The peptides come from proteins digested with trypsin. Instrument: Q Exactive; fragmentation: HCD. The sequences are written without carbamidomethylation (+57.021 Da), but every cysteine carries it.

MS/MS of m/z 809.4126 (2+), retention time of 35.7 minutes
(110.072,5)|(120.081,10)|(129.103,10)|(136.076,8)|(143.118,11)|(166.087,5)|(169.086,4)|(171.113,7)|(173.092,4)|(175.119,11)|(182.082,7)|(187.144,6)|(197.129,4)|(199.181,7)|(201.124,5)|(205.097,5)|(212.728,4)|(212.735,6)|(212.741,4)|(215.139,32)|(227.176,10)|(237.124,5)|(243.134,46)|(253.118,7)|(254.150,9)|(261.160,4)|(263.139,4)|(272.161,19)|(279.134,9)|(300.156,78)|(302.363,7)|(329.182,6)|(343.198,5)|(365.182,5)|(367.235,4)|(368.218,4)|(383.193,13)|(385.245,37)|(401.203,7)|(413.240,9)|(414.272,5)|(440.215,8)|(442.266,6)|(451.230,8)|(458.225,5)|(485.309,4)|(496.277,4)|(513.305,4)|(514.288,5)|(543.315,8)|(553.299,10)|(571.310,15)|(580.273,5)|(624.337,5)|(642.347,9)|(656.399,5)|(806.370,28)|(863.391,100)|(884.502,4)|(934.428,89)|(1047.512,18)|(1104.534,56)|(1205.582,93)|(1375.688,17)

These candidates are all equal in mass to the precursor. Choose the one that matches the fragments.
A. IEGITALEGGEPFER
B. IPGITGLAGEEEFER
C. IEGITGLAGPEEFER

Final answer: C, IEGITGLAGPEEFER.

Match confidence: 0.99
Peak identities:
| m/z | ion |
|---|---|
| 120.081 | F immonium |
| 143.118 | internal-GI-CO |
| 171.113 | internal-GI |
| 175.119 | y1+ |
| 215.139 | a2+ |
| 243.134 | b2+ |
| 272.161 | a3+ |
| 300.156 | b3+ |
| 329.182 | internal-GITG |
| 343.198 | internal-TGLA |
| 385.245 | a4+ |
| 401.203 | internal-EGIT |
| 413.240 | b4+ |
| 451.230 | y3+ |
| 496.277 | b5-H2O+ |
| 514.288 | b5+ |
| 543.315 | a6+ |
| 553.299 | b6-H2O+ |
| 571.310 | b6+ |
| 580.273 | y4+ |
| 806.370 | y6+ |
| 863.391 | y7+ |
| 934.428 | y8+ |
| 1047.512 | y9+ |
| 1104.534 | y10+ |
| 1205.582 | y11+ |
| 1375.688 | y13+ |